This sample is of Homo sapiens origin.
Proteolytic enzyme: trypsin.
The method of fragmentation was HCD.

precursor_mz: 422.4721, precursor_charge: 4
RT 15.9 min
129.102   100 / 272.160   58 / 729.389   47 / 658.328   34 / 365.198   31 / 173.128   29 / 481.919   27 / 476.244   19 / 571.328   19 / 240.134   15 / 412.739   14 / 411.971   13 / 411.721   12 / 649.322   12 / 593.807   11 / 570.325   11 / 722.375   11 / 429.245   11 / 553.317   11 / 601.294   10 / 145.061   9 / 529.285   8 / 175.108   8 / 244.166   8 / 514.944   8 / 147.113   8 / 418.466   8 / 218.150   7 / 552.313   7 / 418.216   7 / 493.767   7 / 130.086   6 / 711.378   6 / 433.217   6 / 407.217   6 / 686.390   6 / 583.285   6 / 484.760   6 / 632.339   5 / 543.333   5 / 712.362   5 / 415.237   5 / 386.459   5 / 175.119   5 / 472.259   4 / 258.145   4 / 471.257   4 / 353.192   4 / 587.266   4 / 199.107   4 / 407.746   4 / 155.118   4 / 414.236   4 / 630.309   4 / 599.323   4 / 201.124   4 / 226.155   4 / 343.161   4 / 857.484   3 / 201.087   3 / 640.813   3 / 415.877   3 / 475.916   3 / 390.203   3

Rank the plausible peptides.
1) [Carbamyl]-TVKEEAEKPEREAK, 99%

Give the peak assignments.
y1 = 147.113; y2 = 218.150; y5 = 632.339; y6 = 729.389; y6 2+ = 365.198; y7 = 857.484; y7 2+ = 429.245; y8 2+ = 493.767; y9 2+ = 529.285; y9 3+ = 353.192; y10 2+ = 593.807; y11 2+ = 658.328; y12 2+ = 722.375; y12 3+ = 481.919; y13 3+ = 514.944; y13 4+ = 386.459; b1 = 145.061; b5 = 630.309; y1-H2O = 129.102; y1-NH3 = 130.086; y2-NH3 = 201.124; y6-H2O = 711.378; y6-NH3 = 712.362; y8-H2O 2+ = 484.760; y11-H2O 2+ = 649.322; precursor-NH3 4+ = 418.216; int(PEREA) = 583.285; precursor-NH3 4+ 13C = 418.466